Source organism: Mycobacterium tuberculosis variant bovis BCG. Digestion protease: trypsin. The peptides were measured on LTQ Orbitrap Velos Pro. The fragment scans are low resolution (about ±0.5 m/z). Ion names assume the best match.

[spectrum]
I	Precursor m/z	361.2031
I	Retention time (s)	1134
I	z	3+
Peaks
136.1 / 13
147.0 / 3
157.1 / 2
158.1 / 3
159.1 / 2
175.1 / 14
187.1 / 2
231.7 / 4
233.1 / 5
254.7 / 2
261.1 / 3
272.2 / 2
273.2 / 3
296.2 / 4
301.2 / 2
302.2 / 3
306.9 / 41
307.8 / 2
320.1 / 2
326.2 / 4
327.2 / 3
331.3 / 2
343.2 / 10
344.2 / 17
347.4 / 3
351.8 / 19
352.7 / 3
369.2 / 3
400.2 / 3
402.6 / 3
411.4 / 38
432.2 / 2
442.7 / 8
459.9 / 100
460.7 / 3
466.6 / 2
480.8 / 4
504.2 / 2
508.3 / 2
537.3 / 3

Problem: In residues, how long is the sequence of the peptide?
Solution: Peptide length = 9 residues.

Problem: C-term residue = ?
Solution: Arginine (R).

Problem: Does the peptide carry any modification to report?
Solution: Nope.

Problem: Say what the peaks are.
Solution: 175.1 -> y1 +R, 369.2 -> y3 +PP, 537.3 -> y5 +PA, 347.4 -> y6(2+) +R, 411.4 -> y7(2+) +Q, 459.9 -> y8(2+) +P, 306.9 -> y8(3+), 261.1 -> b2 +YP, 273.2 -> b4(2+) +QR, 233.1 -> a2, 136.1 -> imm(Y)

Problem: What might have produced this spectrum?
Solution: YPQRPAPPR
ID confidence: confident, 99%
Alternative assignments: none in contention